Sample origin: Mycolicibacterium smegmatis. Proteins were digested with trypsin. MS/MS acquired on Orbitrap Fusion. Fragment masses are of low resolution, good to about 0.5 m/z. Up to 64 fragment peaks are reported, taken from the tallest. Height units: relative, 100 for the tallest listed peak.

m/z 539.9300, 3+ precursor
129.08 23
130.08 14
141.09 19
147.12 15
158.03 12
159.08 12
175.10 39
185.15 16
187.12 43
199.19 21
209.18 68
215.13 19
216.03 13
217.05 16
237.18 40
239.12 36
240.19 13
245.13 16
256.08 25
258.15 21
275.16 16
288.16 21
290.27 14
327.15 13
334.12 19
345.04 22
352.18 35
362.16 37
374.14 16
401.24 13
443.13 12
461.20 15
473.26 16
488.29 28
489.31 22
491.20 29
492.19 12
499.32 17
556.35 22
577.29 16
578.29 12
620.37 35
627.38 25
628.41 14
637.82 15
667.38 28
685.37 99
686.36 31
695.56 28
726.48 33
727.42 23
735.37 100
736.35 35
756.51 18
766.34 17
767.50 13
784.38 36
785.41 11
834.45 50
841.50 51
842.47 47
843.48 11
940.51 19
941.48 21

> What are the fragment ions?
147.12 y1, 275.16 y2, 362.16 y3, 491.20 y4, 620.37 y5, 735.37 y6, 834.45 y7, 239.12 b2, 352.18 b3, 499.32 b4, 556.35 b5, 685.37 b6, 784.38 b7, 129.08 y1-18, 258.15 y2-17, 473.26 y4-18, 492.19 y4 iso1, 686.36 b6 iso1, 785.41 b7 iso1

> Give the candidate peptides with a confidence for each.
  HTIFGEVVDEESQK (99%)

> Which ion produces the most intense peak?
The signal at m/z 735.37 is annotated y6: the last 6 residues (DEESQK), charge 1+.

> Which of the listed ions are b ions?
b2, b3, b4, b5, b6 and b7.

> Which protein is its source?
Peptidyl-prolyl cis-trans isomerase (MSMEG_0024, A0QNF6), residues 134 to 147.

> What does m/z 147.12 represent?
The ion y1 gives the peak at m/z 147.12; it corresponds to the last residue (K), charge 1+.